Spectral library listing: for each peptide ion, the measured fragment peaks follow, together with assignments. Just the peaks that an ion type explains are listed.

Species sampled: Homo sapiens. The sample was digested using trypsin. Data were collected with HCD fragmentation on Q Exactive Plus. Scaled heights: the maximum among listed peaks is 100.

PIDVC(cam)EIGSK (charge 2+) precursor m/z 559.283
102.055 6 imm E
129.102 15 y1-H2O
130.086 8 y1-NH3
147.113 12 y1
183.149 100 a2
201.123 48 internal ID-CO
211.144 17 b2
229.118 41 internal ID
290.081 10 internal C(cam)E
291.168 19 y3
326.171 23 b3
375.132 7 internal DVC(cam)
404.250 17 y4
504.176 13 internal DVC(cam)E
693.324 18 y6
775.360 13 y7-NH3
792.392 16 y7
907.418 67 y8
1020.503 26 y9
Reliability: 99%